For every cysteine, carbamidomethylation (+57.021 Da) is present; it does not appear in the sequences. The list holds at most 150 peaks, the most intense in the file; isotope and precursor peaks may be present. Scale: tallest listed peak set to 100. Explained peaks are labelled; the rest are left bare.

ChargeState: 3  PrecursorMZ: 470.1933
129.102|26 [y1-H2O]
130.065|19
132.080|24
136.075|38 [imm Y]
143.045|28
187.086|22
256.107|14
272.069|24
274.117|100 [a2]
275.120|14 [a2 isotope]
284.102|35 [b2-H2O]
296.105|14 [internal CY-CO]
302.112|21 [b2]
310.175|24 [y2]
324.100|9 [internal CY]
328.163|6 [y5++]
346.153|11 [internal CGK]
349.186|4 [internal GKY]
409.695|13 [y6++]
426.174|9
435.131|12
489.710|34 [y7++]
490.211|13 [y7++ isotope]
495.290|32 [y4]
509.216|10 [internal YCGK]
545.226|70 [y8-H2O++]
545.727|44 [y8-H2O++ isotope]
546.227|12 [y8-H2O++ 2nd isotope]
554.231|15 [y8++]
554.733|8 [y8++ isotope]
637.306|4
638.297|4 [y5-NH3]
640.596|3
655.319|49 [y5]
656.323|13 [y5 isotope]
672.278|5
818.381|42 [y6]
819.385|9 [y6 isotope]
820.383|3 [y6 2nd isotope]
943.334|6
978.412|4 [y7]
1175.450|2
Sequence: DWECYCGKYK (99%)
Mass error: -0.5 ppm | Bonds covered: 6 of 9 | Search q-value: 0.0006 | Taxon: Mycolicibacterium smegmatis | Neutral mass: 1407.558 Da | Residues whose order the peaks leave open: D1-W2, G7-K8, Y9-K10

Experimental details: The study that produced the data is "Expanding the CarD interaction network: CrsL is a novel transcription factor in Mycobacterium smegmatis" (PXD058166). The biological material was derived from Mycolicibacterium smegmatis. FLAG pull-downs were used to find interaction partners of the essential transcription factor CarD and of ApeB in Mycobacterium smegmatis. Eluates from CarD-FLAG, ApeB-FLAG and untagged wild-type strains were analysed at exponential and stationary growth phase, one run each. Recorded for this sample: material: cells; genotype: CarD-FLAG; treatment: anhydrotetracycline induction; dose: 1 ng/mL anhydrotetracycline; time: exponential phase (6 h); medium: Middlebrook 7H9 with 0.2% glycerol and 0.05% Tween 80; extract: anti-FLAG immunoprecipitation eluate. Protease for the digest: trypsin. MS2 spectra: HCD, acquired on Orbitrap Fusion Lumos.